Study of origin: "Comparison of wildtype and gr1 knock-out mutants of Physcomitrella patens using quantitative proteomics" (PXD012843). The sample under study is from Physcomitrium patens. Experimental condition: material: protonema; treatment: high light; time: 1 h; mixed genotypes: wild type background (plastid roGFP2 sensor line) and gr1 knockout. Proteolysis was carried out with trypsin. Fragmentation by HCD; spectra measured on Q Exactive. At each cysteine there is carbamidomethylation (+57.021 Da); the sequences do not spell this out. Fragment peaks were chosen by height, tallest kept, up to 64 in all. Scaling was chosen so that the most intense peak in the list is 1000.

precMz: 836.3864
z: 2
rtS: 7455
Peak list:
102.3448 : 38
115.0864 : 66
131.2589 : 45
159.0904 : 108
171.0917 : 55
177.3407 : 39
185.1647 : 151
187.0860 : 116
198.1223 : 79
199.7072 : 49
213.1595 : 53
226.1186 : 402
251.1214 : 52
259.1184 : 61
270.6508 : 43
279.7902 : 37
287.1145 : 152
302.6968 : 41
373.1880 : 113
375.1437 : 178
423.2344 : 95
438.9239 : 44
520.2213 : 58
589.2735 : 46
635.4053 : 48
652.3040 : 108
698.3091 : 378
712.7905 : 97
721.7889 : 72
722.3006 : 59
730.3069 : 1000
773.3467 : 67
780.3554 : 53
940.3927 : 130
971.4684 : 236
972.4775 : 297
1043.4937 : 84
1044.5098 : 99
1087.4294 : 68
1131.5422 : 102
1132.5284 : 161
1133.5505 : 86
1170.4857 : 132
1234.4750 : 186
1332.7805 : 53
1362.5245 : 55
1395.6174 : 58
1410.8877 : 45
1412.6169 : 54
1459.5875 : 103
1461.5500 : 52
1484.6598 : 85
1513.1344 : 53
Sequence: VIPQFM[Oxidation]CQGGDFTR
Chance of being right: 99%
Modified residues: oxidation on M6 | Formula: C72H110N20O22S2 | Theoretical neutral mass: 1670.7545 Da | Precursor error: +2.2 ppm | Intensity explained: 38% | Backbone bonds with an ion: 6 of 13 | Source protein: Peptidyl-prolyl cis-trans isomerase (LOC112286378, A0A7I4FBW4) | Measured neutral mass: 1670.758 Da | Order not fixed by the main ion series: V1-I2, P3-F5, G9-D11, F12-R14
Fragment matches:
* 423.2344 = y(3)
* 652.3040 = y(6)
* 780.3554 = y(7)
* 940.3927 = y(8)
* 1087.4294 = y(9)
* 730.3069 = y(12)++
* 213.1595 = b(2)
* 1395.6174 = y(12)-CH4SO
* 698.3091 = y(12)-CH4SO++
* 721.7889 = y(12)-NH3++
* 185.1647 = a(2)
* 373.1880 = int(PQF)
* 520.2213 = int(PQFM[Oxidation])